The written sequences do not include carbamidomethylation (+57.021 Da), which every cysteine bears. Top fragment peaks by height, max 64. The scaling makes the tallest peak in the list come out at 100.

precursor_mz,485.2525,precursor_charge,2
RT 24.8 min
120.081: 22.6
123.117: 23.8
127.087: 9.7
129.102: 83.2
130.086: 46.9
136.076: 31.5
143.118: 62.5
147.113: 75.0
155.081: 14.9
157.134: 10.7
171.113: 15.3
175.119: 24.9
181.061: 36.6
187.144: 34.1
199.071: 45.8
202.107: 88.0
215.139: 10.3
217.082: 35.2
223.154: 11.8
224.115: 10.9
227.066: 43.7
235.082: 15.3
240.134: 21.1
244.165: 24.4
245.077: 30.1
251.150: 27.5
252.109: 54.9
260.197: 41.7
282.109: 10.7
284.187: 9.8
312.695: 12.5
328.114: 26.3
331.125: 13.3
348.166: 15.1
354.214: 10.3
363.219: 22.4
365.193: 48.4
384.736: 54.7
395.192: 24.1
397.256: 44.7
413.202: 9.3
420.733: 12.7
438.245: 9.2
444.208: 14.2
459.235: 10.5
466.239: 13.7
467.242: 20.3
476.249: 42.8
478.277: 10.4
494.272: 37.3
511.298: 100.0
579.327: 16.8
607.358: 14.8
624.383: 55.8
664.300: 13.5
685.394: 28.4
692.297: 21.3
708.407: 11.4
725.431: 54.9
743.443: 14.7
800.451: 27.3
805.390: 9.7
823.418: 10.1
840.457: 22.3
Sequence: EDTLNHLK
Reliability: 99%
Molecular formula: C41H68N12O15 | Precursor mass error: -2.3 ppm | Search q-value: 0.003 | Organism: Homo sapiens | Measured neutral mass: 968.490 Da | Specificity: one end was not made by the enzyme
Ion assignments:
120.081: 22.6 <none>
123.117: 23.8 <none>
127.087: 9.7 <none>
129.102: 83.2 <y1-H2O>
130.086: 46.9 <y1-NH3>
136.076: 31.5 <none>
143.118: 62.5 <none>
147.113: 75.0 <y1>
155.081: 14.9 <none>
157.134: 10.7 <none>
171.113: 15.3 <none>
175.119: 24.9 <none>
181.061: 36.6 <none>
187.144: 34.1 <TL-CO internal>
199.071: 45.8 <none>
202.107: 88.0 <none>
215.139: 10.3 <TL internal>
217.082: 35.2 <a2>
223.154: 11.8 <HL-CO internal>
224.115: 10.9 <NH-CO internal>
227.066: 43.7 <b2-H2O>
235.082: 15.3 <none>
240.134: 21.1 <none>
244.165: 24.4 <none>
245.077: 30.1 <b2>
251.150: 27.5 <HL internal>
252.109: 54.9 <NH internal>
260.197: 41.7 <y2>
282.109: 10.7 <none>
284.187: 9.8 <none>
312.695: 12.5 <y5^2>
328.114: 26.3 <b3-H2O>
331.125: 13.3 <none>
348.166: 15.1 <none>
354.214: 10.3 <y6-H2O^2>
363.219: 22.4 <y6^2>
365.193: 48.4 <LNH internal>
384.736: 54.7 <none>
395.192: 24.1 <none>
397.256: 44.7 <y3>
413.202: 9.3 <none>
420.733: 12.7 <y7^2>
438.245: 9.2 <none>
444.208: 14.2 <DTLN internal>
459.235: 10.5 <none>
466.239: 13.7 <TLNH internal>
467.242: 20.3 <none>
476.249: 42.8 <parent-H2O^2>
478.277: 10.4 <LNHL internal>
494.272: 37.3 <y4-NH3>
511.298: 100.0 <y4>
579.327: 16.8 <none>
607.358: 14.8 <y5-NH3>
624.383: 55.8 <y5>
664.300: 13.5 <none>
685.394: 28.4 <none>
692.297: 21.3 <b6-H2O>
708.407: 11.4 <y6-NH3>
725.431: 54.9 <y6>
743.443: 14.7 <none>
800.451: 27.3 <none>
805.390: 9.7 <b7-H2O>
823.418: 10.1 <none>
840.457: 22.3 <y7>

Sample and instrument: The sample originates from Homo sapiens. The digestion used trypsin. Setup: Orbitrap Exploris 480, HCD.